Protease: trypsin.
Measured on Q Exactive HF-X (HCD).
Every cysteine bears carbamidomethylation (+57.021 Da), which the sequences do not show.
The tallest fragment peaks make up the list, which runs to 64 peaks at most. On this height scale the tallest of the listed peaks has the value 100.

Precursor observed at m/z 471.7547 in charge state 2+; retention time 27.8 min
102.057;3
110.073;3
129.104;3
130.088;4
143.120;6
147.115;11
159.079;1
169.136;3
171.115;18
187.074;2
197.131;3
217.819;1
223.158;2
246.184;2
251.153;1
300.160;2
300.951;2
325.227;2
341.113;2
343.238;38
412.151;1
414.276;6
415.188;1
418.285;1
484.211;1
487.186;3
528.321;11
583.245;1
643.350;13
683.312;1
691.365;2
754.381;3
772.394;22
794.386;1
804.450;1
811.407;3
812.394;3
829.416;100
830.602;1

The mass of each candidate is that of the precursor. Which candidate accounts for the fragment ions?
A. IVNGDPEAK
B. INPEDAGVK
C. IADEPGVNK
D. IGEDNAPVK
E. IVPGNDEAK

Answer: D (IGEDNAPVK). b and y ions with a match: 2 for A, 3 for B, 4 for C, 11 for D and 2 for E.

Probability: 0.99
Assignments:
829.416: y8
343.238: y3
772.394: y7
171.115: b2
643.350: y6
528.321: y5
147.115: y1
143.120: a2
414.276: y4
130.088: y1-NH3
812.394: y8-NH3
169.136: int(PV-CO)
102.057: Imm-E
811.407: y8-H2O
129.104: y1-H2O
197.131: int(PV)
754.381: y7-H2O
246.184: y2
187.074: int(GE)
300.160: b3
325.227: y3-H2O
583.245: b6-NH3
415.188: b4
159.079: int(GE-CO)